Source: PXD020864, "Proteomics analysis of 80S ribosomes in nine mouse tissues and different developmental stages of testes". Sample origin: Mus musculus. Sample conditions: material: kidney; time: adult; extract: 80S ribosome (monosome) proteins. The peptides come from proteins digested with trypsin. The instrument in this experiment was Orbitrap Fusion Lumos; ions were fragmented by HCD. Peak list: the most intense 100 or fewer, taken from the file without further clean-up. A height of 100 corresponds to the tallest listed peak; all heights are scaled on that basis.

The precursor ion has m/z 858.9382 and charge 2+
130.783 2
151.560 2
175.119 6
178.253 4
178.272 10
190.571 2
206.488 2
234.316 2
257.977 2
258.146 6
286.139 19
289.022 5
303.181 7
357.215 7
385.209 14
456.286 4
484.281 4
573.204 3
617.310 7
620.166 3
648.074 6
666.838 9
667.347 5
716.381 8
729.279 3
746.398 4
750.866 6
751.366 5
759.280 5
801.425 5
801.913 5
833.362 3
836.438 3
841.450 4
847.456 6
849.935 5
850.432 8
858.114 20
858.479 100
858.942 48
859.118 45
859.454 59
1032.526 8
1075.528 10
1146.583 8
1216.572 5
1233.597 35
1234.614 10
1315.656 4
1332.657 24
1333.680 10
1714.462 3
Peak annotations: 175.119 [y1] | 258.146 [a3] | 286.139 [b3] | 303.181 [y2] | 357.215 [a4] | 385.209 [b4] | 456.286 [a5] | 484.281 [b5] | 617.310 [y10++] | 666.838 [y11++] | 716.381 [y12++] | 746.398 [y5] | 801.425 [y14++] | 847.456 [y6] | 849.935 [p-H2O++] | 850.432 [p-NH3++] | 858.942 [p++] | 1032.526 [y8] | 1146.583 [y9] | 1216.572 [y10-NH3] | 1233.597 [y10] | 1315.656 [y11-NH3] | 1332.657 [y11]
First choice: N[Deamidated]GLVVSNGQTWKEQR
Confidence: 0.98
Modified residues: deamidation on N1
Calculated monoisotopic mass: 1715.8591 Da
Matched intensity: 42%
Neutral mass: 1715.862 Da
Order not shown by the fragments: G2-L3, G8-Q9, W11-E13